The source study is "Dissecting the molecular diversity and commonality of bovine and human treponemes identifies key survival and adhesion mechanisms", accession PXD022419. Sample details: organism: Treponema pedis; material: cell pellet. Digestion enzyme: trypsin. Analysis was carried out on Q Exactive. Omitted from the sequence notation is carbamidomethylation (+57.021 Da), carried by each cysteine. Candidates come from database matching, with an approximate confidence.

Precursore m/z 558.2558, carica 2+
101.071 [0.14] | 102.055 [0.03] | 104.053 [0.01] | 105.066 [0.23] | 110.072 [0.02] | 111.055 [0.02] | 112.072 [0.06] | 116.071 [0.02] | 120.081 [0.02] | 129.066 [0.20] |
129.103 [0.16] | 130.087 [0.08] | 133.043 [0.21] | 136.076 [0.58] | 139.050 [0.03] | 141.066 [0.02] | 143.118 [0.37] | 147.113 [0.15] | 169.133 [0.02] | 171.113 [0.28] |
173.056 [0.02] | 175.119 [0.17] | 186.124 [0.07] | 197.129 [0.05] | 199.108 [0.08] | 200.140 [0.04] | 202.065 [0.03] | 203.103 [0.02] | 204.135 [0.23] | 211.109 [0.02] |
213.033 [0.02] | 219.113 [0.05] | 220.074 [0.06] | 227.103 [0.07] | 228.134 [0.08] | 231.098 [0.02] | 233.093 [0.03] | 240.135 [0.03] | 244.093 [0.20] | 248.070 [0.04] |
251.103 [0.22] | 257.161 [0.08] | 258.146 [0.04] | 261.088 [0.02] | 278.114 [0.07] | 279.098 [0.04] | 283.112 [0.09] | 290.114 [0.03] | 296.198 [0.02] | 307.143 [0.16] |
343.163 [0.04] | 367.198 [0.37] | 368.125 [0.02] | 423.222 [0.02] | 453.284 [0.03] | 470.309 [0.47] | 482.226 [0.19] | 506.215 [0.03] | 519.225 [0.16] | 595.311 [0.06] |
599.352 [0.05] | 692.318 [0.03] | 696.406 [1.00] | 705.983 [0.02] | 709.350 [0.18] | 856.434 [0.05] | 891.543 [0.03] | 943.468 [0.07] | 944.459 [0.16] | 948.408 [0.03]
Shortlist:
* AGDYNLDYGK [99%]
Mods: none | Error: +3.5 ppm | Intensity explained: 35% | Backbone bonds with an ion: 8 of 9 | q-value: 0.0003
Identified fragments:
a2 101.07
b2-H2O 111.06
b2 129.07
y1-H2O 129.10
y1-NH3 130.09
imm. Y 136.08
y1 147.11
y2-H2O 186.12
y2 204.14
b3 244.09
int(NLD) 343.16
y3 367.20
y4 482.23
y5 595.31
y6-NH3 692.32
y6 709.35
Further peaks fit a co-eluting peptide: GLSCPEPVVR, charge 2, m/z 557.29; its peaks: b2 171.11, y1 175.12, b3 258.15, y4 470.31, y5 599.35, y6 696.41, y7 856.43, y8 943.47